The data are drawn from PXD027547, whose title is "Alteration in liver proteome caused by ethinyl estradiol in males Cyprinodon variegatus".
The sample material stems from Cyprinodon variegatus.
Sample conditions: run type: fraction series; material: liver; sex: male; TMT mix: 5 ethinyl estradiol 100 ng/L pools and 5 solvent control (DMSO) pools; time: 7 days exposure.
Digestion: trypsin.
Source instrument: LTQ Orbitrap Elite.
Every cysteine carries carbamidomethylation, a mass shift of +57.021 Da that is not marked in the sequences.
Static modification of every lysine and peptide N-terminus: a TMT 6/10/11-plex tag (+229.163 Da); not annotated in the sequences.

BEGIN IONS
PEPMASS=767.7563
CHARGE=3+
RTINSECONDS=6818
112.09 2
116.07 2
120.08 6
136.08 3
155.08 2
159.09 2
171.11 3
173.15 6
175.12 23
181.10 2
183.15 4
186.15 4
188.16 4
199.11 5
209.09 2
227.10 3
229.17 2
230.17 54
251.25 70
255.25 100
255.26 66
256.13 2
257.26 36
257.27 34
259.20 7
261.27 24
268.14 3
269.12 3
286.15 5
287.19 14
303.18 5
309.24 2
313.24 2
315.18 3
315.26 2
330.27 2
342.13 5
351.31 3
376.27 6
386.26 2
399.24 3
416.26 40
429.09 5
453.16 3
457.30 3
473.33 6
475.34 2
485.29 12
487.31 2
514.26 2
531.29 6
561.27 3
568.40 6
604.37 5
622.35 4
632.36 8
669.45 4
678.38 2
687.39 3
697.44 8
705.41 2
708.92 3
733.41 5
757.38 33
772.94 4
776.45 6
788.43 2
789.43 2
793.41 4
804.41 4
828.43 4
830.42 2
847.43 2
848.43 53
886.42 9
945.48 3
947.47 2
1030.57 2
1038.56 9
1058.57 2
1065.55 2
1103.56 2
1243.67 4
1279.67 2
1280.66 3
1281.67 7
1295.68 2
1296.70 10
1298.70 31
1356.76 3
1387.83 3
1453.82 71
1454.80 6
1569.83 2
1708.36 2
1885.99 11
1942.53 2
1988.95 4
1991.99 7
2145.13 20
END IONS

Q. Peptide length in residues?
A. Length: 16 residues.

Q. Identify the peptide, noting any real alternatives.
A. GPTFTDPLKEPEDLQR 0.99

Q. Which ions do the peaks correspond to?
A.
112.09,Imm-R-NH3
120.08,Imm-F
175.12,y1
230.17,whole tag
259.20,a1
286.15,y2-NH3
287.19,b1
303.18,y2
342.13,int PED
399.24,y3-NH3
416.26,y3
457.30,a3
485.29,b3
514.26,y4-NH3
531.29,y4
568.40,int PLK
604.37,a4
622.35,y8^2
632.36,b4
697.44,int PLKE
705.41,a5
733.41,b5
757.38,y6
772.94,b10^2
830.42,b6-H2O
848.43,b6
886.42,y7
945.48,b7
1058.57,b8
1243.67,y8
1356.76,y9
1453.82,y10
1885.99,b13

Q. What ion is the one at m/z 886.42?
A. The signal at m/z 886.42 corresponds to y7, namely the last 7 residues (EPEDLQR), charge 1+.

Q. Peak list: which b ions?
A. b1, b3, b4, b5, b6, b7, b8, b10 and b13.

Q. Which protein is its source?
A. Uroporphyrinogen decarboxylase (A0A3Q2CIS0), residues 47 to 62.